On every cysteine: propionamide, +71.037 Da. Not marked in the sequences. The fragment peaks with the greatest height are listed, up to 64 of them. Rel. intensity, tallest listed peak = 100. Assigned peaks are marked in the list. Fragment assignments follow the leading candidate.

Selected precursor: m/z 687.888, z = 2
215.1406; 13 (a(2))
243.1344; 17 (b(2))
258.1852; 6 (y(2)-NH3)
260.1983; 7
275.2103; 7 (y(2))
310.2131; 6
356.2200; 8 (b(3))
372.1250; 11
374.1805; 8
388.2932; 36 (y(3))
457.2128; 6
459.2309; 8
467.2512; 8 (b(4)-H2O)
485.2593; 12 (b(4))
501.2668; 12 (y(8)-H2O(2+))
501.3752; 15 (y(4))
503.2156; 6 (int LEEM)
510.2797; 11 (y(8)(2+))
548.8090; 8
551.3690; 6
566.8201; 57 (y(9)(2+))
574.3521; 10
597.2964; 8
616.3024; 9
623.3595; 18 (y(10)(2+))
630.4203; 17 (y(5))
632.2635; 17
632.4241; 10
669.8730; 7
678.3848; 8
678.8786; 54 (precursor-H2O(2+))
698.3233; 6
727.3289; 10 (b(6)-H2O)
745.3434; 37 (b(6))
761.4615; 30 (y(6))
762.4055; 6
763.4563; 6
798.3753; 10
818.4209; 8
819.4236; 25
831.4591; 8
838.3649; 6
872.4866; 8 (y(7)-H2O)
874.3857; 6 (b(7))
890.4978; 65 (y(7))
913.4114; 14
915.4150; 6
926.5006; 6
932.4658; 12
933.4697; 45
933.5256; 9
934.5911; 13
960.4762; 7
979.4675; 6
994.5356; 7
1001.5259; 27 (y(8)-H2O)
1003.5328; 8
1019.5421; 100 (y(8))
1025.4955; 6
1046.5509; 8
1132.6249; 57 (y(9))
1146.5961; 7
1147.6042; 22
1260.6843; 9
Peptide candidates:
1. ELLEEMEILKK [99%]
PTMs: none
Elemental formula: C61H107N13O20S
Calculated monoisotopic mass: 1373.7476 Da
Share of listed intensity explained: 62%
Backbone bonds with an ion: 9 of 10
Source protein: Serine/threonine-protein kinase MRCK beta (CDC42BPB, Q9Y5S2)
Residues: 920-930
Protein's organism: Homo sapiens
Precursor neutral mass: 1373.761 Da
Order not fixed by the main ion series: none

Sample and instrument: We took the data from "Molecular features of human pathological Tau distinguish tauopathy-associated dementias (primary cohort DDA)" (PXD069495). Organism(s): Homo sapiens. Recorded for this sample: material: cerebral cortex; clinical group: chronic traumatic encephalopathy; extract: sarkosyl-insoluble fraction. Peptides were generated by digestion with trypsin. What were the spectra measured on? timsTOF Pro.